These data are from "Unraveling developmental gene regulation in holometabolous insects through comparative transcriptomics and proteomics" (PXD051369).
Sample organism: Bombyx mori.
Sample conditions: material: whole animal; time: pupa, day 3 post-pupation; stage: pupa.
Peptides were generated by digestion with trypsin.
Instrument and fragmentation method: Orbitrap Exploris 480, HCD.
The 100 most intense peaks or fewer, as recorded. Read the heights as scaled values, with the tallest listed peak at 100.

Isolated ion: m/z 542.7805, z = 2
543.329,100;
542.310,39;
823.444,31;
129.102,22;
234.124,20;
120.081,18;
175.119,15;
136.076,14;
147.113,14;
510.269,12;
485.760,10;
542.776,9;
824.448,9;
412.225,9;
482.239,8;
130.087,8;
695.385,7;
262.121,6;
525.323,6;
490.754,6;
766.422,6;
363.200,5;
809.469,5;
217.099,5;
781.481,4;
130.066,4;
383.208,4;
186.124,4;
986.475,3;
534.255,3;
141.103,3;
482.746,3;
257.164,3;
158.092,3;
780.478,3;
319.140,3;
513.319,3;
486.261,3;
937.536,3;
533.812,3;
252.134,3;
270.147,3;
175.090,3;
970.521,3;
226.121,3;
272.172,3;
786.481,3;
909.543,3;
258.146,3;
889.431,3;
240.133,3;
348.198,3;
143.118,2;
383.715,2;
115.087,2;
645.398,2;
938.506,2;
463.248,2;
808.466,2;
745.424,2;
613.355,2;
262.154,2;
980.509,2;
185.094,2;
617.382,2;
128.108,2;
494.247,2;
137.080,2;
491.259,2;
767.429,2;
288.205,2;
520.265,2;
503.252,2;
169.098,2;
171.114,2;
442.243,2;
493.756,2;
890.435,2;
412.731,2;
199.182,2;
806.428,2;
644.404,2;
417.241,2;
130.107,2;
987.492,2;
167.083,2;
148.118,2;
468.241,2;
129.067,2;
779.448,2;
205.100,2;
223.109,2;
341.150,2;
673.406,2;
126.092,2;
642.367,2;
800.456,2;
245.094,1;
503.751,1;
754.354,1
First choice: NFGAK(cam)FTSR (confidence 90%)
Mods: carbamidomethylation on K5
Chemical formula: C48H73N15O14
Calculated mass: 1083.5461 Da
Precursor error: +0.3 ppm
Matched intensity: 31%
Cleavages seen: 8 of 8
Observed mass: 1083.546 Da
Residues the ladder does not order: none
Peak identities: y1 +R 175.119 | y2 +S 262.154 | y3 +T 363.200 | y4 +F 510.269 | y5 +K(cam) 695.385 | y5++ 348.198 | y6 +A 766.422 | y6++ 383.715 | y7 +G 823.444 | y7++ 412.225 | y8 +F 970.521 | y8++ 485.760 | b2 +NF 262.121 | b3 +G 319.140 | y1-NH3 158.092 | b2-NH3 245.094 | a2 234.124 | immonium F 120.081 | y8++ iso1 486.261 | y6 iso1 767.429 | y7 iso1 824.448